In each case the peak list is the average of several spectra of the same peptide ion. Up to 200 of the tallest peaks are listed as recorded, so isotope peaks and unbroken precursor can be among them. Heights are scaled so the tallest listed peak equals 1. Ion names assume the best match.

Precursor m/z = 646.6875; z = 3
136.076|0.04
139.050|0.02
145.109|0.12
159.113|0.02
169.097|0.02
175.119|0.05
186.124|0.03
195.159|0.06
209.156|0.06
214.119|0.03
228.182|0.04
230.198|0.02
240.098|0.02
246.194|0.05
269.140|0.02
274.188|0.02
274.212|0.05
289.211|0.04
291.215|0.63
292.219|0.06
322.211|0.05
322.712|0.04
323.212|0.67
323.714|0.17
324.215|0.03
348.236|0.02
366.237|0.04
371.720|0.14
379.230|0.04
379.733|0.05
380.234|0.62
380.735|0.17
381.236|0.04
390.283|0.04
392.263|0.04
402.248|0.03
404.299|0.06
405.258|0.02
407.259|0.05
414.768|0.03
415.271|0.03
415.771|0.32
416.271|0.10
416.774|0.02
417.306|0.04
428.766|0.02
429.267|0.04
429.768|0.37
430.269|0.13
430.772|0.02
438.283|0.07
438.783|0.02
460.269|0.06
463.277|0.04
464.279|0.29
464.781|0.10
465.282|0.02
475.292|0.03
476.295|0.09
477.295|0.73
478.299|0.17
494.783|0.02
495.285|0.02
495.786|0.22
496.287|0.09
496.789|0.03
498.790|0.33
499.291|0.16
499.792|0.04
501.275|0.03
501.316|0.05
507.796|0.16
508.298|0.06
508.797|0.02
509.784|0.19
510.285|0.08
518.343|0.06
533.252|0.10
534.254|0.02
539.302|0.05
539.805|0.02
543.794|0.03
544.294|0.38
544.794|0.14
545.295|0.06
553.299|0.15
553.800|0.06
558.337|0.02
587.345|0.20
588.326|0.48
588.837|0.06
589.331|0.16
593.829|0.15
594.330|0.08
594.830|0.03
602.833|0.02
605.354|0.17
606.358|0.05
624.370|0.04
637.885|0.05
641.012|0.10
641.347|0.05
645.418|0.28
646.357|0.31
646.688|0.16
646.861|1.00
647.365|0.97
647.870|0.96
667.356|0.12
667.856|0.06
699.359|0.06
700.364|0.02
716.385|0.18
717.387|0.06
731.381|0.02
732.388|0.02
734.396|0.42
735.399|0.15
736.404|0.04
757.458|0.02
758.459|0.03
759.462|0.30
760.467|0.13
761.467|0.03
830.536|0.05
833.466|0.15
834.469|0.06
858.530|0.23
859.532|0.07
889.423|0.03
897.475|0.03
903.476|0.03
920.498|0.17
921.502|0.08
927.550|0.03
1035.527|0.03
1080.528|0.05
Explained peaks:
145.109: intact tag
186.124: int(NV-CO)
209.156: b1²⁺
214.119: int(NV)
274.188: y1-NH3
291.215: y1
292.219: y1 13C
323.212: b3²⁺
323.714: b3²⁺ 13C
324.215: b3²⁺ 13C2
371.720: b4-NH3²⁺
380.234: b4²⁺
380.735: b4²⁺ 13C
381.236: b4²⁺ 13C2
417.306: b1
429.768: b5²⁺
430.269: b5²⁺ 13C
430.772: b5²⁺ 13C2
460.269: y2-NH3
477.295: y2
478.299: y2 13C
501.275: b6-NH3²⁺
509.784: b6²⁺
510.285: b6²⁺ 13C
544.294: b7-H2O²⁺
544.794: b7-H2O²⁺ 13C
545.295: b7-H2O²⁺ 13C2
553.299: b7²⁺
553.800: b7²⁺ 13C
587.345: y3-H2O
588.326: y3-NH3
589.331: y3-NH3 13C
593.829: b8-H2O²⁺
594.330: b8-H2O²⁺ 13C
594.830: b8-H2O²⁺ 13C2
602.833: b8²⁺
605.354: y3
606.358: y3 13C
641.012: parent-NH3³⁺
641.347: parent-NH3³⁺ 13C
646.688: parent³⁺
667.356: b9²⁺
667.856: b9²⁺ 13C
716.385: y4-H2O
717.387: y4-H2O 13C
731.381: b10²⁺
734.396: y4
735.399: y4 13C
736.404: y4 13C2
759.462: b4
760.467: b4 13C
761.467: b4 13C2
830.536: a5
833.466: y5
834.469: y5 13C
858.530: b5
859.532: b5 13C
903.476: y6-NH3
920.498: y6
921.502: y6 13C
1080.528: y7
Candidate: (itraq4)-K(itraq4)IDNVC(cam)SVEQWK(itraq4)
ID confidence: secure
Modifications: an iTRAQ 4-plex tag on the N-terminus, an iTRAQ 4-plex tag on K1, carbamidomethylation on C6 and an iTRAQ 4-plex tag on K12
Calculated mass: 1937.0406 Da
Intensity explained: 55%
Cleavages seen: 10 of 11

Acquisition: Sample origin: Plasmodium falciparum. The peptide ions were fragmented by HCD.